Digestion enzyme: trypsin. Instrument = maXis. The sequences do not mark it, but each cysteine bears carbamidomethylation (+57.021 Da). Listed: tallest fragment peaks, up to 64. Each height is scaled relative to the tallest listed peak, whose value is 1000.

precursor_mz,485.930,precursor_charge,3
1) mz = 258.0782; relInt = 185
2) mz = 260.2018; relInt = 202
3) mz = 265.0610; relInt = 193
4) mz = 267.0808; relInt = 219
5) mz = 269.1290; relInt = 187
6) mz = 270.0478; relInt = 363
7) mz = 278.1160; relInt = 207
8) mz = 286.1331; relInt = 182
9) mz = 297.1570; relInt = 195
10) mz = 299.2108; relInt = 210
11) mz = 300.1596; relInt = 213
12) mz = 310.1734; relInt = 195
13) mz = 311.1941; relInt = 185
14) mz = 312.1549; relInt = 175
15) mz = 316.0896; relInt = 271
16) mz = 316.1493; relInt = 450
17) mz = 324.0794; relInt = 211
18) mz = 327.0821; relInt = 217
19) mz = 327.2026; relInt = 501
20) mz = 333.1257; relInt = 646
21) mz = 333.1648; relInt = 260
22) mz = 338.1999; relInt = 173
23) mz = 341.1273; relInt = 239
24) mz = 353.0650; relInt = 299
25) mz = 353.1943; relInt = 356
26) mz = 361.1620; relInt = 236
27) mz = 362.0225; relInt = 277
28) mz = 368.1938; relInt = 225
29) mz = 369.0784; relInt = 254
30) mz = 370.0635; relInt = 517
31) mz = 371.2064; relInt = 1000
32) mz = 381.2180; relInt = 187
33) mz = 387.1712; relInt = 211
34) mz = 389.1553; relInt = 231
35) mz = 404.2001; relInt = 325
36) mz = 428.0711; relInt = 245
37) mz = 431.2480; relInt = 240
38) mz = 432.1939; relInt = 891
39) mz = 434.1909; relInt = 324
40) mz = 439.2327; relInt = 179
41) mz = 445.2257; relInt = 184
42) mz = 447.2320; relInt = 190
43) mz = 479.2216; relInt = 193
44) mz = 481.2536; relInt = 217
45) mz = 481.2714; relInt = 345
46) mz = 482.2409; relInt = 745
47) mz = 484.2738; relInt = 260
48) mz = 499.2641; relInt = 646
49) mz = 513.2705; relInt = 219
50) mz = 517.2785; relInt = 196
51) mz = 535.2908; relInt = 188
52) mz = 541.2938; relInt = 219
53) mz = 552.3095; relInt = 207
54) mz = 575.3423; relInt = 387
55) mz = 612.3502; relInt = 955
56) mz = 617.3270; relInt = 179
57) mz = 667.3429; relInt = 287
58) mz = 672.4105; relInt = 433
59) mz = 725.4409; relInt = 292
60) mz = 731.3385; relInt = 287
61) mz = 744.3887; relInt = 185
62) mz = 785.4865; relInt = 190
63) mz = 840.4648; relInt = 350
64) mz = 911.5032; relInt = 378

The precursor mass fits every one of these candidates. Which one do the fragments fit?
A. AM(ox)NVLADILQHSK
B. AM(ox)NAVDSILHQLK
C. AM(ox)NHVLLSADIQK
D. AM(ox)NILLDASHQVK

AM(ox)NVLADILQHSK (A). For the b and y ions, the match counts are 9 for A, 2 for B, 1 for C and 1 for D.

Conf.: very high
Identified fragments:
internal-LAD 300.1596
internal-NVL 327.2026
b3 333.1257
y3-H2O 353.1943
b4-CH4SO 368.1938
y3 371.2064
a4 404.2001
b4 432.1939
y4-H2O 481.2536
y4-NH3 482.2409
y4 499.2641
y5 612.3502
b7-CH4SO 667.3429
y6 725.4409
b7 731.3385
y7 840.4648
y8 911.5032